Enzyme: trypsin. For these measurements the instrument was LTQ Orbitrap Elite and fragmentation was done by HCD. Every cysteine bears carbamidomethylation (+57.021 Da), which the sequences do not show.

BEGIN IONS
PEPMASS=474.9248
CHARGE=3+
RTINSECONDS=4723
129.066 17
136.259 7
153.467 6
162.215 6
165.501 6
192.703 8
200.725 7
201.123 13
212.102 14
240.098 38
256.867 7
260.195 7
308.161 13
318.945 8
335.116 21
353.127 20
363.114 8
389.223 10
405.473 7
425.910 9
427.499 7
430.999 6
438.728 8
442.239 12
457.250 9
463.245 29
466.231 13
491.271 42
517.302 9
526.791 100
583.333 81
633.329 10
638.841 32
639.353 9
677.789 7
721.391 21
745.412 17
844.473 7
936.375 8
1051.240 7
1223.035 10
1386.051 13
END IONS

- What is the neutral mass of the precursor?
  In daltons, 1421.753, from (m/z − 1.00728) × 3.

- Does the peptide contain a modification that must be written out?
  Yes (succinylation on K7).

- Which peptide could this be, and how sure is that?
  EQLAHVK[+100.0160]EQLK
Match probability: 0.95

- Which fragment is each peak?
  y(2) (260.195), y(4) (517.302), y(5) (745.412), y(6) (844.473), y(7)^2+ (491.271), y(8)^2+ (526.791), y(9)^2+ (583.333), y(9)^3+ (389.223), b(10)^2+ (638.841), b(2)-H2O (240.098)